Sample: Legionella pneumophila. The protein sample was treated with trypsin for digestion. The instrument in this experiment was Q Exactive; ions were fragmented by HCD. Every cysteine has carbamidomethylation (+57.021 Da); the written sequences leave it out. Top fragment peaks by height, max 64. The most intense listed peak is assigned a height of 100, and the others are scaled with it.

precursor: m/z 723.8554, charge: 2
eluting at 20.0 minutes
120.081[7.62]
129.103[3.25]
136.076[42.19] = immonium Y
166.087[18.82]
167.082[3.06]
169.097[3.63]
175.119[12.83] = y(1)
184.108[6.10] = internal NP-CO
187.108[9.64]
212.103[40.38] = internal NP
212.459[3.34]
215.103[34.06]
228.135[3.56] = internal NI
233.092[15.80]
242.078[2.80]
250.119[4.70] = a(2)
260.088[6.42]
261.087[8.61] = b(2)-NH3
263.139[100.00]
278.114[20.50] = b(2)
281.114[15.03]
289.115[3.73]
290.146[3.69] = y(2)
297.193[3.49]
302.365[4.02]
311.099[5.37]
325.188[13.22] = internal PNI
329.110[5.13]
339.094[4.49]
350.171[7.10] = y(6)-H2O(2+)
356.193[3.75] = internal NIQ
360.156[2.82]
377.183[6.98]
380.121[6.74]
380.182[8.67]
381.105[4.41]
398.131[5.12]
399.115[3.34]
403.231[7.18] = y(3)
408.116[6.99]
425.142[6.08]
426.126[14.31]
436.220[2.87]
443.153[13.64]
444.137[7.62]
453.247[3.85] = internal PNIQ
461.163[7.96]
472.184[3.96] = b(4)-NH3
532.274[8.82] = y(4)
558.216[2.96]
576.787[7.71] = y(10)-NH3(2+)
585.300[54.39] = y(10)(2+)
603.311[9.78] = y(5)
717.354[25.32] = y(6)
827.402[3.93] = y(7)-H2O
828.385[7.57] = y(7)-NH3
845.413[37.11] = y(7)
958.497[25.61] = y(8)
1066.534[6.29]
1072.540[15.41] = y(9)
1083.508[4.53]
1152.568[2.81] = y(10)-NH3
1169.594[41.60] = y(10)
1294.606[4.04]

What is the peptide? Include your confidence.
YNPNIQNAELDR
Posterior probability: 99%

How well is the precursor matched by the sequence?
The calculated m/z equals 723.8522; accordingly, the error equals +4.4 ppm.

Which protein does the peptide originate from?
TolC family protein (I8Y58_001937, A0AAN5KRS7), residues 101 to 112 (shared; other genes: 3).

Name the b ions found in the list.
b2.